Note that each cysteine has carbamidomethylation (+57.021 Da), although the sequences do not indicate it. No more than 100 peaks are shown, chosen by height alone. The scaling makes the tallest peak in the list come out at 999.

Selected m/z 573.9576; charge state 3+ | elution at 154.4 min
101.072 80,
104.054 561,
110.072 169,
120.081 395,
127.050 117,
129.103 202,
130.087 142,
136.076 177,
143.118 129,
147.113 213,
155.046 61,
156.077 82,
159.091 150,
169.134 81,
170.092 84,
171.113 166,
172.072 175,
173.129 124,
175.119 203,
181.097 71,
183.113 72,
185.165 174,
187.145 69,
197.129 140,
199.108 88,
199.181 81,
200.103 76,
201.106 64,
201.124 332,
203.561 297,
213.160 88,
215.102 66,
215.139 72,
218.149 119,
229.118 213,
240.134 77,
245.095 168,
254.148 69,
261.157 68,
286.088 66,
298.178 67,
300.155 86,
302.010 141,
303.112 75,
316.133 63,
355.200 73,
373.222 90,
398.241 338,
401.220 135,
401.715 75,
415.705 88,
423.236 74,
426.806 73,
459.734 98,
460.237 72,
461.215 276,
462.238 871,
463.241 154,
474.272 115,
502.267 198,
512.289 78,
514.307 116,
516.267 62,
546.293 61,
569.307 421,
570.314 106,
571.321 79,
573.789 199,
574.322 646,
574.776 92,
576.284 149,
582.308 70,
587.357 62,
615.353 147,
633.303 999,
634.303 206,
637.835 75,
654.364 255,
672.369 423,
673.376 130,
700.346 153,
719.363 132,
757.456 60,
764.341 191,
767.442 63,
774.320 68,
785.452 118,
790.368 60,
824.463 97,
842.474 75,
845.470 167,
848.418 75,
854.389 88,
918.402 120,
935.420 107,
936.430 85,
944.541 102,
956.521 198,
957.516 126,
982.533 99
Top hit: TPVGFIGLGNMGNPM[+15.9949]AK - 98%
Modifications: oxidation on M15
Molecular formula: C75H122N20O22S2
Error: +1.5 ppm
Explained intensity: 60%
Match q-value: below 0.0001
From protein: 3-hydroxyisobutyrate dehydrogenase, mitochondrial (HIBADH, P31937)
Position in protein: 40-56
Annotated peaks:
104.05	immonium M
120.08	immonium F
129.10	y(1)-H2O
130.09	y(1)-NH3
147.11	y(1)
169.13	int. PV-CO
171.11	a(2)
172.07	int. GN
181.10	b(2)-H2O
197.13	int. PV
199.11	b(2)
201.12	y(2)-NH3
218.15	y(2)
245.10	int. PM[+15.9949]
298.18	b(3)
303.11	int. GNM
316.13	int. PM[+15.9949]A
355.20	b(4)
398.24	y(4)-CH4SO
401.22	int. PVGF
462.24	y(4)
463.24	y(4) iso1
474.27	a(5)
502.27	b(5)
514.31	int. PVGFI
569.31	y(6)-CH4SO
570.31	y(6)-CH4SO iso1
571.32	int. PVGFIG
576.28	y(5)
587.36	a(6)
615.35	b(6)
633.30	y(6)
634.30	y(6) iso1
654.36	b(7)-H2O
672.37	b(7)
673.38	b(7) iso1
700.35	y(7)-CH4SO
764.34	y(7)
767.44	b(8)-H2O
785.45	b(8)
824.46	b(9)-H2O
842.47	b(9)
935.42	y(9)
936.43	y(9) iso1
956.52	b(10)
957.52	b(10) iso1

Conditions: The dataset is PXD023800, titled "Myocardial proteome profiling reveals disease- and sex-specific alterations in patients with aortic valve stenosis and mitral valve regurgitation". In terms of species, the sample is from Homo sapiens. Digest: trypsin. Fragmented using HCD.